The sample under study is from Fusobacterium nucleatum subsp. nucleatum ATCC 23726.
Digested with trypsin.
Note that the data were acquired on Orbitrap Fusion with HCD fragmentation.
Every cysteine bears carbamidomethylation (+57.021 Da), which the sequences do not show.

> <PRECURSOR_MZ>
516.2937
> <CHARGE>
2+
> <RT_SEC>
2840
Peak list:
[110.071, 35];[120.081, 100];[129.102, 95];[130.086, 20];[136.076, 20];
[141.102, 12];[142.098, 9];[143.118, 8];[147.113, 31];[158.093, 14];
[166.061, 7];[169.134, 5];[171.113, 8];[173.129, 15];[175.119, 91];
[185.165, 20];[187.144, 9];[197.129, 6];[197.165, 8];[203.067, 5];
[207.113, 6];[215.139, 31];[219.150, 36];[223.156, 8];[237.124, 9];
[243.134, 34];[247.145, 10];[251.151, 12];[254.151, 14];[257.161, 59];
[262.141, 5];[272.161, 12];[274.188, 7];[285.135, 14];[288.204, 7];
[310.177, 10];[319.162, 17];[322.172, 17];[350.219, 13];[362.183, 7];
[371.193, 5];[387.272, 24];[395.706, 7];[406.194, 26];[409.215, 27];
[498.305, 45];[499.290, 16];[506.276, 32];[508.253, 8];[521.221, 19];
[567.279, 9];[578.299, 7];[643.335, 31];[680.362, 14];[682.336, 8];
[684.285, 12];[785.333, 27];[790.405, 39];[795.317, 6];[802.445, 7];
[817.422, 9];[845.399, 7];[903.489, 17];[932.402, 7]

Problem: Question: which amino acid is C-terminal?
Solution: Arginine (R)

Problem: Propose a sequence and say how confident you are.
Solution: KLFHSMLR
P(correct): 0.99
Other possibilities: none close

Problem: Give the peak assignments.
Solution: 175.119 [y_1] | 288.204 [y_2] | 506.276 [y_4] | 643.335 [y_5] | 322.172 [y_5^2] | 790.405 [y_6] | 395.706 [y_6^2] | 903.489 [y_7] | 158.093 [y_1-NH3] | 110.071 [imm H] | 120.081 [imm F]
Likely co-fragmented peptide: VFTYDSGDK, charge 2, m/z 516.24; its peaks: 147.113 [y_1] | 247.145 [b_2] | 262.141 [y_2] | 319.162 [y_3] | 406.194 [y_4] | 521.221 [y_5] | 684.285 [y_6] | 785.333 [y_7] | 932.402 [y_8]